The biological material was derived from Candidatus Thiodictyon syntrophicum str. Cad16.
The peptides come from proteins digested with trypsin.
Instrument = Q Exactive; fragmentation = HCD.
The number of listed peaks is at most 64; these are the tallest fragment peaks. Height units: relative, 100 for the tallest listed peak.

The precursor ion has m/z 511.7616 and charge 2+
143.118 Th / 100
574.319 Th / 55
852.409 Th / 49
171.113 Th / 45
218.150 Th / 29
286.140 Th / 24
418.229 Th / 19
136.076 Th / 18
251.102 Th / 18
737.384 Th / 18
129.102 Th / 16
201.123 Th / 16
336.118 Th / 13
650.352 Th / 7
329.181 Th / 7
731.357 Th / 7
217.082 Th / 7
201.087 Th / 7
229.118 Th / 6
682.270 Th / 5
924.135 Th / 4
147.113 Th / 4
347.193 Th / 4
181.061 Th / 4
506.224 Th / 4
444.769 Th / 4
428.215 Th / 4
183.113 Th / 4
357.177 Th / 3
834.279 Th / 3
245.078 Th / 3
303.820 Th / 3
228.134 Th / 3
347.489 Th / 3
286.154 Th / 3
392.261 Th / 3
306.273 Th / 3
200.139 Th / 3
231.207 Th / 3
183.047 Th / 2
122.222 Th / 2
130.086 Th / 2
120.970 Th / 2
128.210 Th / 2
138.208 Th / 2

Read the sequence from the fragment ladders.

The precursor appears at m/z 511.7616 with charge 2+; its neutral mass is 1021.509 Da.

We read the y series from the C-terminus, starting from water plus a proton (19.018):
y1 147.113: +128.095 = K
y2 218.150: +71.037 = A
y3 347.193: +129.043 = E
y4 418.229: +71.036 = A
y(n) 574.319: +156.090 = maybe R, or G + V; order not shown
y(n) 737.384: +163.065 = Y
y(n) 852.409: +115.025 = D
Delta mass, final y ion to intact peptide (MH+): 170.11 = maybe A + V, or G + L/I; order not shown

b series read N-terminus first; origin at a proton (1.007):
b2 171.113: +170.106 = maybe A + V, or G + L/I; order not shown
b3 286.140: +115.027 = D
b5 506.224: +220.084 = maybe G + Y; order not shown

b 506.224 plus y 574.319 differs from the neutral mass plus two protons by 57.02 = G
b 506.224 plus y 418.229 differs from the neutral mass plus two protons by 99.07 = V

Partial sequence: (170.106 Da)DYGVAEAK.

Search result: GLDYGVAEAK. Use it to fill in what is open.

170.106 = GL (calculated 170.106)
Whole peptide: calculated 1021.508 Da, measured 1021.509.

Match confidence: 0.99
Fragment annotation: 129.102 y(1)-H2O, 130.086 y(1)-NH3, 136.076 imm Y, 143.118 a(2), 147.113 y(1), 171.113 b(2), 200.139 y(2)-H2O, 201.087 internal AE, 201.123 y(2)-NH3, 218.150 y(2), 228.134 internal GVA, 229.118 internal LD, 286.140 b(3), 329.181 y(3)-H2O, 336.118 internal DYG, 347.193 y(3), 357.177 internal GVAE, 418.229 y(4), 506.224 b(5), 574.319 y(6), 737.384 y(7), 852.409 y(8)